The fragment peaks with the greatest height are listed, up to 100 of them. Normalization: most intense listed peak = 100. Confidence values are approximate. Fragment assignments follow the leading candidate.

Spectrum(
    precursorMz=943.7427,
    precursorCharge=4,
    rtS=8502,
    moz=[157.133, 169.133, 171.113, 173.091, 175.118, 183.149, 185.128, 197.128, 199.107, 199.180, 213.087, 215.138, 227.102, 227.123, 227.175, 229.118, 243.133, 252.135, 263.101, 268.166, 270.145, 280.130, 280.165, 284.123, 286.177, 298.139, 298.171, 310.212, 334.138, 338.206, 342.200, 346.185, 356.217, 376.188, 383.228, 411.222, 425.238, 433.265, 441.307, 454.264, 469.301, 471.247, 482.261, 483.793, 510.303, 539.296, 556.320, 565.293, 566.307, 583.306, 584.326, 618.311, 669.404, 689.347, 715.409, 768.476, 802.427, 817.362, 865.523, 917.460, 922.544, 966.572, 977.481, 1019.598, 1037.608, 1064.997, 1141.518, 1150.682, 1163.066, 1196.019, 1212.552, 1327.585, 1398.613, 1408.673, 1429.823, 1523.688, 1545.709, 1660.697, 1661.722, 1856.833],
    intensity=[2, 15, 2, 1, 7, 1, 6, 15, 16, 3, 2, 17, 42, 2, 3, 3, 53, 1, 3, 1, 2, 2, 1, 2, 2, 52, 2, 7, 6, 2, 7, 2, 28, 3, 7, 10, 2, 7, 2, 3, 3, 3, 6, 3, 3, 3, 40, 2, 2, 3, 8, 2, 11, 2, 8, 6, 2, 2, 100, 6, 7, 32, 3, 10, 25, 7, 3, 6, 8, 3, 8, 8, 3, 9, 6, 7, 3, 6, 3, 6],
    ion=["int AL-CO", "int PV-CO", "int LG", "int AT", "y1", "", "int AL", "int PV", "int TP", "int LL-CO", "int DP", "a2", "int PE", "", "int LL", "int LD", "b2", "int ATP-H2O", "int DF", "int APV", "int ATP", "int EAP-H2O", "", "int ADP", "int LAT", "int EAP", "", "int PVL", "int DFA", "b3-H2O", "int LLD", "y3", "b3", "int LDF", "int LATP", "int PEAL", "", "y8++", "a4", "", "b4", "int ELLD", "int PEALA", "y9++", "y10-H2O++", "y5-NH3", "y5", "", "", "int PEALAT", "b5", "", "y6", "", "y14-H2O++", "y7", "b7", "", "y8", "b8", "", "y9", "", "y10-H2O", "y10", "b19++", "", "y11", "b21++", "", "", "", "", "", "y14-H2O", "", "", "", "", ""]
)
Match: LELLDFADPDALSDHLYEAPVPEALATPVLPLGNR, probability 99%
Mods: none
Precursor error: +0.3 ppm
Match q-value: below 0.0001
From protein: Iron-sulfur cluster-binding protein (SPO1800, Q5LSG8)
Protein's organism: Ruegeria pomeroyi
Measured neutral mass: 3770.942 Da

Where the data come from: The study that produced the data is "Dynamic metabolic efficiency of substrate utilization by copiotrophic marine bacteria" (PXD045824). The study's record names Alteromonas macleodii and Ruegeria pomeroyi DSS-3. Conditions of this sample: strain: DSS-3; material: cells; medium: acetate. Peptides were produced with trypsin as the protease. MS instrument: Orbitrap Fusion.